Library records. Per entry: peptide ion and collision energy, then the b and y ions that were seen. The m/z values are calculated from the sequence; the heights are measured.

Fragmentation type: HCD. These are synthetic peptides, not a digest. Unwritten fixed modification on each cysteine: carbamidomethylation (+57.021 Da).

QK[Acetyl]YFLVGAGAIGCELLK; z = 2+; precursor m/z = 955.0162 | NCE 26
147.11 3 y1
260.20 2 y2
299.17 22 b2
373.28 2 y3
462.23 13 b3
502.32 2 y4
594.33 2 y12++
609.30 8 b4
719.38 15 y6
722.39 12 b5
821.46 7 b6
832.46 10 y7
903.50 6 y8
949.51 2 b8
960.52 27 y9
1031.56 12 y10
1088.58 100 y11
1187.65 42 y12
1300.73 23 y13
1447.80 16 y14
1610.86 22 y15

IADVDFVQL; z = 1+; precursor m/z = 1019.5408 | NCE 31
185.13 19 b2
260.16 34 y2
300.16 100 b3
359.23 13 y3
399.22 30 b4
514.25 62 b5
661.32 74 b6
760.39 18 b7
888.45 5 b8

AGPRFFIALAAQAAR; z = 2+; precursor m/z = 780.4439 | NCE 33
175.12 87 y1
226.12 7 b3
246.16 7 y2
382.22 30 b4
430.74 10 b8++
487.28 30 b9++
516.29 11 y5
522.80 29 b10++
558.32 8 b11++
587.33 25 y6
657.87 9 b13++
676.36 8 b6
700.41 30 y7
716.41 7 y13++
771.45 100 y8
789.44 15 b7
860.48 31 b8
884.53 42 y9
973.56 20 b9
1031.60 45 y10
1044.60 20 b10
1115.64 24 b11
1178.67 43 y11
1243.69 16 b12
1314.73 11 b13
1385.77 26 b14

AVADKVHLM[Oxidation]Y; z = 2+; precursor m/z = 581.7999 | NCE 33
171.11 64 b2
182.08 7 y1
242.15 9 b3
329.12 26 y2
357.18 7 b4
361.20 8 b7++
403.72 5 y6++
417.75 6 b8++
442.20 8 y3
461.23 6 y7++
491.26 17 b9++
496.75 29 y8++
546.28 22 y9++
579.26 34 y4
584.34 6 b6
678.33 14 y5
721.40 17 b7
806.42 13 y6
834.48 14 b8
921.45 26 y7
992.49 100 y8

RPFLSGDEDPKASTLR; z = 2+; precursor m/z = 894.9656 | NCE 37
175.12 15 y1
254.16 3 b2
288.20 2 y2
476.28 2 y4
547.32 2 y5
657.33 3 b12++
658.37 2 b6
772.47 100 y7
816.92 2 y15++
887.49 2 y8
902.44 6 b8
1016.54 7 y9
1017.46 73 b9
1114.52 2 b10
1131.56 4 y10
1188.59 2 y11
1242.61 1 b11
1275.62 4 y12
1388.70 2 y13
1535.77 2 y14
1614.81 2 b15
1632.82 5 y15